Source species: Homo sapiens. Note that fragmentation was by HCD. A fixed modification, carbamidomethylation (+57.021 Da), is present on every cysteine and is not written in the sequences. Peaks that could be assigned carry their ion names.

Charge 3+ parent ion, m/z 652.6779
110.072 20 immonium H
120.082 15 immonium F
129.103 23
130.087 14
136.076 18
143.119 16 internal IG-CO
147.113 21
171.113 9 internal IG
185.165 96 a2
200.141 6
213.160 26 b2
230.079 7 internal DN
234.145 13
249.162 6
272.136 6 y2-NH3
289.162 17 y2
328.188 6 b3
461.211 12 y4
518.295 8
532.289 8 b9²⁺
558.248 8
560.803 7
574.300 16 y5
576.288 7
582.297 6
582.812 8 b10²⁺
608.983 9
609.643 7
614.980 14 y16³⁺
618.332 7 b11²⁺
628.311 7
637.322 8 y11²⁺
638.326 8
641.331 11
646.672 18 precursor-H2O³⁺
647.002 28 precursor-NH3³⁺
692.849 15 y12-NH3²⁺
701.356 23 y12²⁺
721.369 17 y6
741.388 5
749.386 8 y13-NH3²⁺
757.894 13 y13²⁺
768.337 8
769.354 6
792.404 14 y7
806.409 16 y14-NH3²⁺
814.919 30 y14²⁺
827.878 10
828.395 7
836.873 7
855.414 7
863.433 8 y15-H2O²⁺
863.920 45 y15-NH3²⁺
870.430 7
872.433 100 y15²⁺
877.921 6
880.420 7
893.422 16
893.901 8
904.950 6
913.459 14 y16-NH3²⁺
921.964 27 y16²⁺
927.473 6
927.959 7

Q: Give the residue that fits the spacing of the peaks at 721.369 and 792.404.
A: Delta = 71.035; match: alanine (A) (residue mass 71.037).

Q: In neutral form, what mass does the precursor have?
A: In daltons, 1955.012, from (m/z − 1.00728) × 3.

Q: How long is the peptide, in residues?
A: Residues: 17.

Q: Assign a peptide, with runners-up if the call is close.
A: IVDNLQSRHTAFIGDRN - 99%